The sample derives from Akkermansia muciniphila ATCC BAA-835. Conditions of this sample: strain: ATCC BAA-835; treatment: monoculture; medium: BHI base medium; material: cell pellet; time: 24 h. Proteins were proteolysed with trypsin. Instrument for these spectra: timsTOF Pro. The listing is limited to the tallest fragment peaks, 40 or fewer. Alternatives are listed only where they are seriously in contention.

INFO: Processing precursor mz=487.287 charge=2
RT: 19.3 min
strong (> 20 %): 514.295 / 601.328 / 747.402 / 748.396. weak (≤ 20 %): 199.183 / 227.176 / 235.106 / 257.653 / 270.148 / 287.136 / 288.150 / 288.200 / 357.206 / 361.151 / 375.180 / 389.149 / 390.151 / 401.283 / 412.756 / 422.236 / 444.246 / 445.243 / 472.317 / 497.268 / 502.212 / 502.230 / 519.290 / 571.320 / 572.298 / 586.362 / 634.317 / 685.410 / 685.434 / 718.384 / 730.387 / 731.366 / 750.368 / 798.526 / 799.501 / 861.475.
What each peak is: 519.290 = y_4, 634.317 = y_5, 747.402 = y_6, 227.176 = b_2, 730.387 = y_6-17, 422.236 = y_7-17^2, 199.183 = a_2
Top hit: LILDC[+57.0215]IVK
Confidence: 90%
Theoretical neutral mass: 972.5678 Da
Species: Akkermansia muciniphila
Observed mass: 972.559 Da
Stretches of unproven order: C5-K8